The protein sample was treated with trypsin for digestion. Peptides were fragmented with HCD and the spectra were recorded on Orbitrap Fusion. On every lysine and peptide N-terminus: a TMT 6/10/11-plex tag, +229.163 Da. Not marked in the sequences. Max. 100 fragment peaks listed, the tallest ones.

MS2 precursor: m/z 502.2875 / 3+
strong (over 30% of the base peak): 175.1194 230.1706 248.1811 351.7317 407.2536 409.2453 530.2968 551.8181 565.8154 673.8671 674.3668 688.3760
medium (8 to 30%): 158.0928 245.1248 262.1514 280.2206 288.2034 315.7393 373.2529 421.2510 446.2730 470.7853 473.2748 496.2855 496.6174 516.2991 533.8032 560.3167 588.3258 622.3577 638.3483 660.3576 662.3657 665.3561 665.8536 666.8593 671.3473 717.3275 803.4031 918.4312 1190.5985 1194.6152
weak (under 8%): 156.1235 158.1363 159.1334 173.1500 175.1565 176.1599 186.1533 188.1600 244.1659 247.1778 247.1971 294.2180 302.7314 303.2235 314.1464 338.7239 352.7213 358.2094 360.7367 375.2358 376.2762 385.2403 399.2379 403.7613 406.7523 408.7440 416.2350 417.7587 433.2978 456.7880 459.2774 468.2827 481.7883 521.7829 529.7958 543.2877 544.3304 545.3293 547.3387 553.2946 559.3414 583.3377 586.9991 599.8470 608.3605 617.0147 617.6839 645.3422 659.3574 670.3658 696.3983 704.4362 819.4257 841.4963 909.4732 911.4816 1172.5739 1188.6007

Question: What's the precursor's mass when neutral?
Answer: Applying (m/z − 1.00728) × 3 yields 1503.841 Da.

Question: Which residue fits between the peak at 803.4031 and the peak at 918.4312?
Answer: Here the gap is 115.0281, a match for aspartate (D) with its residue mass of 115.0269.

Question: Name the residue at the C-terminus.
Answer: Residue: arginine (R).

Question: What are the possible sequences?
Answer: KDDQNALSR
ID confidence: confident, 99%

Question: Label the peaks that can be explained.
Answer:
175.1194 y1
262.1514 y2
375.2358 y3
446.2730 y4
560.3167 y5
688.3760 y6
803.4031 y7
918.4312 y8
294.2180 b1 2+
351.7317 b2 2+
409.2453 b3 2+
473.2748 b4 2+
530.2968 b5 2+
565.8154 b6 2+
622.3577 b7 2+
158.0928 y1-NH3
245.1248 y2-NH3
358.2094 y3-NH3
543.2877 y5-NH3
670.3658 y6-H2O
671.3473 y6-NH3
521.7829 b5-NH3 2+
496.2855 precursor-H2O 3+
496.6174 precursor-NH3 3+
314.1464 internal QNA
230.1706 cleaved tag

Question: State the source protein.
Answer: Ragulator complex protein LAMTOR1 (Lamtor1, Q9VW73), residues 67 to 75 (not unique: other genes encoding it, 1).

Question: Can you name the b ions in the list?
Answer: b1, b2, b3, b4, b5, b6 and b7.

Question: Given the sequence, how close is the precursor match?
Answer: Taking 502.2876 as the calculated m/z, the error equals -0.3 ppm.

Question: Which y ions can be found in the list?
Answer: y1, y2, y3, y4, y5, y6, y7 and y8.